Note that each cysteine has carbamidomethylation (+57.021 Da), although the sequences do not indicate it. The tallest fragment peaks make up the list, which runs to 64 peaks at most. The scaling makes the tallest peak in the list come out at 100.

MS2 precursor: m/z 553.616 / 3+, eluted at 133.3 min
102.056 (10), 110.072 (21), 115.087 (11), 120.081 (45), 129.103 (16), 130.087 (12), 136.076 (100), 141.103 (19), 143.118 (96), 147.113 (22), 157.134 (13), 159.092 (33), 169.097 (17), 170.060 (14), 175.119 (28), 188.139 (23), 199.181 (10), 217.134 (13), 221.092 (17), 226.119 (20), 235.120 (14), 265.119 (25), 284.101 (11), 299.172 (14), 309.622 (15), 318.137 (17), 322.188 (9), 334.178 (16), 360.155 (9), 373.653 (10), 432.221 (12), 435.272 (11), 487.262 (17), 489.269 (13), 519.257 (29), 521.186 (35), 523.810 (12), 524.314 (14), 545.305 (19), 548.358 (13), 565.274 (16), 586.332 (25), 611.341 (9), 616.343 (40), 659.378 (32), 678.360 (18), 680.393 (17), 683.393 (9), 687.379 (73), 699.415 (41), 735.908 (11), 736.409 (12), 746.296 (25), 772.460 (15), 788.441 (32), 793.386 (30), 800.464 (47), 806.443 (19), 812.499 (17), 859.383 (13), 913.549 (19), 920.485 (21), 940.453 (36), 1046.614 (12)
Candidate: M[Oxidation]MQNPQILAALQER (prob. 0.60) / MM[Oxidation]QNPQILAALQER (prob. 0.35)
Localization is not certain.
Observed mass: 1657.826 Da
Peak labels, assuming the first:
102.056 10 imm(E)
110.072 21 ?
115.087 11 ?
120.081 45 ?
129.103 16 ?
130.087 12 ?
136.076 100 ?
141.103 19 ?
143.118 96 ?
147.113 22 ?
157.134 13 ?
159.092 33 ?
169.097 17 ?
170.060 14 ?
175.119 28 y1
188.139 23 ?
199.181 10 ?
217.134 13 ?
221.092 17 ?
226.119 20 ?
235.120 14 ?
265.119 25 ?
284.101 11 ?
299.172 14 ?
309.622 15 ?
318.137 17 ?
322.188 9 ?
334.178 16 ?
360.155 9 ?
373.653 10 ?
432.221 12 y3
435.272 11 ?
487.262 17 ?
489.269 13 ?
519.257 29 ?
521.186 35 b4
523.810 12 ?
524.314 14 ?
545.305 19 y4
548.358 13 ?
565.274 16 ?
586.332 25 ?
611.341 9 ?
616.343 40 y5
659.378 32 ?
678.360 18 ?
680.393 17 ?
683.393 9 ?
687.379 73 y6
699.415 41 ?
735.908 11 ?
736.409 12 ?
746.296 25 b6
772.460 15 ?
788.441 32 ?
793.386 30 ?
800.464 47 y7
806.443 19 ?
812.499 17 ?
859.383 13 b7
913.549 19 y8
920.485 21 ?
940.453 36 ?
1046.614 12 ?

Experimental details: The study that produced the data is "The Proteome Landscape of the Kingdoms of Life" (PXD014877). Recorded for this sample: organism: Gallus gallus; fraction: high-pH fraction 7. Proteins were digested with trypsin. Instrument and fragmentation method: Q Exactive, HCD.